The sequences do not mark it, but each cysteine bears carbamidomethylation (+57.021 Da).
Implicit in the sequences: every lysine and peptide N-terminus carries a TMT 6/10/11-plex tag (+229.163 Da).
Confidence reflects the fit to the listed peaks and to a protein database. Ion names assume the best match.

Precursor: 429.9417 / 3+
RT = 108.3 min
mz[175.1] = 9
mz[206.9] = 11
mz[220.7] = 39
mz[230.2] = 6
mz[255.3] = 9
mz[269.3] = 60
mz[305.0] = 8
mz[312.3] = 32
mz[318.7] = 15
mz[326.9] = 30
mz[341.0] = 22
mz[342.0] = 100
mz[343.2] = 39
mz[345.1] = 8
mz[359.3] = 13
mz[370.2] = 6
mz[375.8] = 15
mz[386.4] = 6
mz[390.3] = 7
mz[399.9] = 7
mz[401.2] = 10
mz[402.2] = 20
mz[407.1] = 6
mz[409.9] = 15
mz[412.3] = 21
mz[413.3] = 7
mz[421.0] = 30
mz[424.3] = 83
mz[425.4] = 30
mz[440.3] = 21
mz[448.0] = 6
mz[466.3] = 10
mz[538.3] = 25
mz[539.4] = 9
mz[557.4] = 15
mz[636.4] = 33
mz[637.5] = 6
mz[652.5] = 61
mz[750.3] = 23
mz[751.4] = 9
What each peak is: 175.1 [y1+], 312.3 [y2+], 538.3 [y4+], 652.5 [y5+], 326.9 [y5++], 440.3 [b2+], 636.4 [b4+], 318.7 [b4++], 750.3 [b5+], 375.8 [b5++], 557.4 [b8++], 407.1 [y3-H2O+], 412.3 [a2+], 269.3 [b3++ or y4++], 539.4 [y4+ 13C], 637.5 [b4+ 13C]
Proposed peptides: {"LPPVNLIHR": "99%"}
Elemental formula: C57[13C]4H103N16[15N]O13; Monoisotopic mass: 1286.8026 Da; Mass error: +0.5 ppm; Intensity explained: 43%; Cleavages seen: 5 of 8; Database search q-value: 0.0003; Protein: Developmental pluripotency-associated protein 4 (DPPA4, Q7L190); Location: 88-96; Neutral mass: 1286.803 Da; Order taken from the database: L1-P2, P3-V4

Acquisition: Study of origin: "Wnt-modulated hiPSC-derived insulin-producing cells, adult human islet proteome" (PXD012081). Sample organism: Homo sapiens. The sample: run type: fraction series; material: hiPSC-derived pancreatic endocrine cells and adult pancreatic islets (mixed in TMT pool); extract: basic pH reversed-phase peptide fraction. The proteins were cleaved with trypsin. Acquisition details: instrument Orbitrap Fusion, fragmentation CID. MS2 resolution: low (0.5 m/z tolerance).